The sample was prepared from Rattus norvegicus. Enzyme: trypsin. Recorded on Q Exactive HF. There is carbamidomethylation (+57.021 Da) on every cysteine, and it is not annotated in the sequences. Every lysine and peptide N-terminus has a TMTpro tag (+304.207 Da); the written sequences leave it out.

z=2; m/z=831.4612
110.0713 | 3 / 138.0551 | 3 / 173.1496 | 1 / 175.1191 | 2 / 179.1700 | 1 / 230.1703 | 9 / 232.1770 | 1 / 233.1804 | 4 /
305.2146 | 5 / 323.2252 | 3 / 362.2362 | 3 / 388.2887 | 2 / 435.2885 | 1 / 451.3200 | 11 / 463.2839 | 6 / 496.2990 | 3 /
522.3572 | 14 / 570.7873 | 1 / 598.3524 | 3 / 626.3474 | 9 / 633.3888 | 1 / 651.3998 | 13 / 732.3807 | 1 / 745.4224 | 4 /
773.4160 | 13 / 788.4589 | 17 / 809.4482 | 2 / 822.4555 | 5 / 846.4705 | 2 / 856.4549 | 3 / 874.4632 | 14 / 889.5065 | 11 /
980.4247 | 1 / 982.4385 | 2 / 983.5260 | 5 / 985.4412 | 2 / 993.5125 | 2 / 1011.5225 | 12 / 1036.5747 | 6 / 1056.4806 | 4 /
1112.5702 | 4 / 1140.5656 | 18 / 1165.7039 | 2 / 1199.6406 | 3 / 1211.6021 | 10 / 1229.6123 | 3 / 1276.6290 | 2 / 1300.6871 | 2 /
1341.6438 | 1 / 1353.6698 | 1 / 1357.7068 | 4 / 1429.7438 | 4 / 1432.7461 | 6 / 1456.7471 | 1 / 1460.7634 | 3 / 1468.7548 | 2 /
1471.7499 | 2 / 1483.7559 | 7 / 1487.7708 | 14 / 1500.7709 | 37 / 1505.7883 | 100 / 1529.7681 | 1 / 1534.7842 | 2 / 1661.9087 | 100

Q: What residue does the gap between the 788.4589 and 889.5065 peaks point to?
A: Measured gap 101.0476 versus residue mass 101.0477: a match to threonine (T).

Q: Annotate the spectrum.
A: 451.3200 [y1]; 522.3572 [y2]; 651.3998 [y3]; 788.4589 [y4]; 889.5065 [y5]; 1036.5747 [y6]; 1199.6406 [y7]; 1300.6871 [y8]; 362.2362 [b1]; 463.2839 [b2]; 626.3474 [b3]; 773.4160 [b4]; 874.4632 [b5]; 1011.5225 [b6]; 1140.5656 [b7]; 570.7873 [b7++]; 1211.6021 [b8]; 633.3888 [y3-H2O]; 856.4549 [b5-H2O]; 993.5125 [b6-H2O]; 435.2885 [a2]; 598.3524 [a3]; 745.4224 [a4]; 846.4705 [a5]; 983.5260 [a6]; 1112.5702 [a7]; 822.4555 [precursor-H2O++]; 1661.9087 [precursor]; 110.0713 [imm(H)]; 305.2146 [intact tag]

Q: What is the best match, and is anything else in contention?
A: GTYFTHEAK
Confidence: almost certain
Lower-ranked matches: none in contention

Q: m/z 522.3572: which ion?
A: That peak, m/z 522.3572, is y2: the last 2 residues (AK), charge 1+.

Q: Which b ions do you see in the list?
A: b1, b2, b3, b4, b5, b6, b7 and b8.